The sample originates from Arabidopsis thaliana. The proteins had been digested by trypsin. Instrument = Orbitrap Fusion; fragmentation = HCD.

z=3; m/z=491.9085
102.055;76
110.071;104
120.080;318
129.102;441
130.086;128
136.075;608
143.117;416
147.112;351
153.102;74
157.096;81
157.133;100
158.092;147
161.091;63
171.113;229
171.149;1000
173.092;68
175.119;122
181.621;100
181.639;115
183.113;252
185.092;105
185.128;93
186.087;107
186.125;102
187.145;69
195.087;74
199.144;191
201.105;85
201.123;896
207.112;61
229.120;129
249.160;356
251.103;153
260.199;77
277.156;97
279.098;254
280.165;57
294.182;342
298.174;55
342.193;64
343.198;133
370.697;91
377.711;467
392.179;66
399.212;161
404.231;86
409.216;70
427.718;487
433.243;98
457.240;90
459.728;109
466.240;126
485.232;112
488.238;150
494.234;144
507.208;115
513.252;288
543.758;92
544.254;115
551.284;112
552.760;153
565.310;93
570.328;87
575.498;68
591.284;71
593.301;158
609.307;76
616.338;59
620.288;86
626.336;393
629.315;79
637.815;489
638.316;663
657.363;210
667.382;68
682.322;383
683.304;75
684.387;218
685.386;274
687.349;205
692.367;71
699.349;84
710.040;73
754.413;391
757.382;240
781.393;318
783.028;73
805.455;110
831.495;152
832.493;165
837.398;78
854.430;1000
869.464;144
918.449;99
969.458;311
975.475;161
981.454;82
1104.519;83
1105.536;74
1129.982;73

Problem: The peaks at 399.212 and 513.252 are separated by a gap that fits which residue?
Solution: The distance between the peaks is 114.040, which fits the residue mass of asparagine (N), 114.043.

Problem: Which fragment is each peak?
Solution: 854.430 y7, 136.075 immonium Y, 427.718 y7^2+, 626.336 y5, 249.160 a2, 969.458 y8, 513.252 y4, 757.382 y6, 399.212 y3, 158.092 y1-NH3, 175.119 y1, 507.208 internal YDID, 485.232 y8^2+, 110.071 immonium H, 277.156 b2, 620.288 b5, 837.398 y7-NH3, 609.307 y5-NH3, 392.179 b3

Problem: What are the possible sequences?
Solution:
#1 IYDIDPMLNSHR | near certain

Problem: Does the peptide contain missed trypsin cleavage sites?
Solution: It has none.

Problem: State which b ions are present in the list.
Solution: b2, b3 and b5.